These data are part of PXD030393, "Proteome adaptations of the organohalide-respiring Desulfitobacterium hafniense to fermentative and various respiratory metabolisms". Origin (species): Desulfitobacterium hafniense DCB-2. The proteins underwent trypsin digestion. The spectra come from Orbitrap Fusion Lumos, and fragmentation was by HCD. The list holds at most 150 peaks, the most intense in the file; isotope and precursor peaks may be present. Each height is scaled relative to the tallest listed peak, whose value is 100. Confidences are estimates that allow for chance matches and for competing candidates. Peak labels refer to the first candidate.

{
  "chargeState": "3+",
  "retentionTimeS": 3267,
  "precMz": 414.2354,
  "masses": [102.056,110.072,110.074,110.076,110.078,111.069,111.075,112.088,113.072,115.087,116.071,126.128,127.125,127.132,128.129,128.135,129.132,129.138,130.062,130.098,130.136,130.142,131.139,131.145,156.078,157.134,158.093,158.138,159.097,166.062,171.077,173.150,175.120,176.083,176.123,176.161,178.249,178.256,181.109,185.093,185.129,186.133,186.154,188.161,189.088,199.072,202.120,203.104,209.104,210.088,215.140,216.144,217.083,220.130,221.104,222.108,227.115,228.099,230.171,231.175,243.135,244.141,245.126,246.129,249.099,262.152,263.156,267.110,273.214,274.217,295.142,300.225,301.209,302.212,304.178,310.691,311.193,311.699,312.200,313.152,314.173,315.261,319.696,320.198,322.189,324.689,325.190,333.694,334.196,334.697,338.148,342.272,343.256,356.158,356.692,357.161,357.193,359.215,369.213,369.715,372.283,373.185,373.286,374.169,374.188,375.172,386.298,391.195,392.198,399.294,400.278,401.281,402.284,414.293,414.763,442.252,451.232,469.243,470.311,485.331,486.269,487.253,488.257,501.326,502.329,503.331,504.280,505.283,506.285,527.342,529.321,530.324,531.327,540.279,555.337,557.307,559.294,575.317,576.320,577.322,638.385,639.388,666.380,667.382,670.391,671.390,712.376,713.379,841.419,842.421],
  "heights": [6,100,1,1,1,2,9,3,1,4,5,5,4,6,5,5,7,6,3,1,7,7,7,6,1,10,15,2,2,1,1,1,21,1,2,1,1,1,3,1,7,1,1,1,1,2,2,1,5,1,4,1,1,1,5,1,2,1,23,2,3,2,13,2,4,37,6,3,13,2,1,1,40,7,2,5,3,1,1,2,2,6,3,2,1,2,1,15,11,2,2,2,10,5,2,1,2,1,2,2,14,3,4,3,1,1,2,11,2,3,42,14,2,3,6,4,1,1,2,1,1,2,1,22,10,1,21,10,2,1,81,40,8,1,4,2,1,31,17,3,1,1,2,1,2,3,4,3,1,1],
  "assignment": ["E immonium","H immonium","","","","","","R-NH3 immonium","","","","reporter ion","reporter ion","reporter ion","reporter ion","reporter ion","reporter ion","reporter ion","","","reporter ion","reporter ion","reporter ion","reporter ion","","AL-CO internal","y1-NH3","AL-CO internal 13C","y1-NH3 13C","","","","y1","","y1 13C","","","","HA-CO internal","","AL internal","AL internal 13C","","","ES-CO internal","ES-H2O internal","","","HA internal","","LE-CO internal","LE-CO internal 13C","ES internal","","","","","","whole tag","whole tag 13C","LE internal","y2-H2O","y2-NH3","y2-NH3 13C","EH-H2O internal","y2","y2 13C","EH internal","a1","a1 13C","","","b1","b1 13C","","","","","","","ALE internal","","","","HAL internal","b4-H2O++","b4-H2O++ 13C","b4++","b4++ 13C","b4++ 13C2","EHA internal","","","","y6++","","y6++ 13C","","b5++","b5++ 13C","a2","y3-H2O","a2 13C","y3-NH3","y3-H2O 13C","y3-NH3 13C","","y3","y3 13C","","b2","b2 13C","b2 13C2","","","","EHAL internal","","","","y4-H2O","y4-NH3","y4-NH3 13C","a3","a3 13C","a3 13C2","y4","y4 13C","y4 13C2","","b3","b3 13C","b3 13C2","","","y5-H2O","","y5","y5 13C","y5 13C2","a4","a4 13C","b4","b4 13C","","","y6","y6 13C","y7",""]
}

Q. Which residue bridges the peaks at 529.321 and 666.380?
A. Gap: 137.059 | Match: histidine (H) | Residue mass: 137.059

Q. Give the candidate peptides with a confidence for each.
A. [TMT6plex]-AVEHALESR 0.99

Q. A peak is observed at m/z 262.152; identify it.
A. The ion y2 gives the peak at m/z 262.152; it corresponds to the last 2 residues (SR), charge 1+.

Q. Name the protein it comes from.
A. Orn/Lys/Arg decarboxylase major region (Dhaf_0060, B8FY24), residues 267 to 275.

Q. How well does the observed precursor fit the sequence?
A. m/z calculated: 414.2331. Resulting error: +5.6 ppm.